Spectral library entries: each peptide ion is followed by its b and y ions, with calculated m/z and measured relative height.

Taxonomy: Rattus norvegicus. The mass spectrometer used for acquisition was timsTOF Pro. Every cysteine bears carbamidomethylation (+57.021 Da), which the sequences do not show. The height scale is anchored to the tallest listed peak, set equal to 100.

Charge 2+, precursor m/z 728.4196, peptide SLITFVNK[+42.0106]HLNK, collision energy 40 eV
261.156	45	y2
314.207	54	b3
374.240	54	y3
415.255	68	b4
511.299	47	y4
562.324	48	b5
661.392	27	b6
681.404	36	y5
775.435	29	b7
795.447	100	y6
894.516	99	y7
1041.584	39	y8
1082.599	40	b9
1142.632	27	y9
1195.683	19	b10
1255.716	29	y10

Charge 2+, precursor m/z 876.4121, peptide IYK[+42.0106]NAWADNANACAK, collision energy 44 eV
277.155	13	b2
378.181	51	y3
447.260	100	b3
449.218	55	y4
561.303	53	b4
563.261	31	y5
632.340	48	b5
634.298	6	y6
748.341	36	y7
818.420	48	b6
863.368	79	y8
889.457	6	b7
934.405	38	y9
1004.484	15	b8
1118.526	18	b9
1120.484	45	y10
1189.564	32	b10
1191.521	27	y11
1303.607	25	b11
1305.564	29	y12
1475.670	6	y13

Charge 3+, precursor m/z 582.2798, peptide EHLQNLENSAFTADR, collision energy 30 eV
380.193	74	b3
462.231	100	y4
609.299	66	y5
622.294	56	b5
680.336	66	y6
735.378	60	b6
767.368	70	y7
864.421	61	b7
881.411	86	y8
1010.454	81	y9

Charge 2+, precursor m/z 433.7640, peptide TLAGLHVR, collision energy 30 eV
215.139	23	b2
274.187	38	y2
411.246	18	y3
524.330	32	y4
581.352	21	y5
652.389	100	y6
765.473	17	y7

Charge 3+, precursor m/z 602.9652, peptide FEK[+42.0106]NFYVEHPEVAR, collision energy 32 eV
277.118	33	b2
345.224	39	y3
419.214	38	y7²⁺
447.224	22	b3
474.267	28	y4
550.258	23	b8²⁺
550.280	28	y9²⁺
561.267	37	b4
571.320	100	y5
623.814	42	y10²⁺
680.836	66	y11²⁺
708.335	16	b5
708.379	53	y6
765.889	49	y12²⁺
830.410	52	y13²⁺
837.421	51	y7
871.398	17	b6
936.490	25	y8
970.467	32	b7
1099.553	4	y9
1246.621	4	y10
1360.664	19	y11

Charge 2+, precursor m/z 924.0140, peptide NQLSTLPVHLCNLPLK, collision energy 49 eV
243.109	85	b2
356.193	38	b3
357.250	71	y3
443.225	45	b4
544.273	37	b5
584.377	100	y5
657.357	54	b6
744.407	34	y6
857.491	57	y7
994.550	38	y8
1190.671	25	y10
1303.755	8	y11
1404.803	10	y12
1491.835	8	y13

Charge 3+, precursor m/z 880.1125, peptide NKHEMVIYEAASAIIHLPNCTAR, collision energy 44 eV
370.181	55	b6²⁺
484.740	100	y8²⁺
509.247	29	b4
608.295	75	b10²⁺
640.287	56	b5
687.330	67	b12²⁺
718.330	52	y6
722.848	26	b13²⁺
739.356	29	b6
831.414	40	y7
835.932	55	b15²⁺
852.440	46	b7
893.949	99	y16²⁺
904.462	7	b16²⁺
950.491	31	y17²⁺
961.004	56	b17²⁺
968.473	40	y8
1081.557	42	y9
1198.596	41	y21²⁺
1352.710	51	y12
1444.689	10	b13

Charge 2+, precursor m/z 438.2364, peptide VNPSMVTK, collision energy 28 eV
248.160	19	y2
347.229	24	y3
478.269	25	y4
529.244	21	b5
565.301	61	y5
662.354	100	y6
776.397	24	y7

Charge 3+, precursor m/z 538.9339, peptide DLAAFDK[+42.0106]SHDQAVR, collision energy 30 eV
229.118	14	b2
274.187	22	y2
300.155	22	b3
345.224	37	y3
363.188	24	y6²⁺
371.193	7	b4
406.704	37	y7²⁺
473.283	22	y4
491.757	32	y8²⁺
549.270	30	y9²⁺
588.310	19	y5
622.805	100	y10²⁺
658.323	42	y11²⁺
693.842	37	y12²⁺
725.369	16	y6
750.384	35	y13²⁺
812.401	28	y7
982.506	17	y8
1097.533	16	y9
1142.511	20	b10
1244.602	15	y10

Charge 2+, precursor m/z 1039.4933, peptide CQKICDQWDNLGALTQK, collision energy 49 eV
289.096	100	b2
376.219	73	y3
417.191	54	b3
530.276	74	b4
617.362	25	y6
690.306	57	b5
805.333	37	b6
844.489	43	y8
959.516	93	y9
1119.471	48	b8
1145.595	82	y10
1234.498	98	b9
1661.795	63	y14

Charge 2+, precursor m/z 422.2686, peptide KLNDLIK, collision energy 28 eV
260.197	19	y2
356.229	18	b3
373.281	11	y3
471.256	64	b4
488.308	18	y4
584.340	53	b5
602.351	80	y5
697.424	34	b6
715.435	100	y6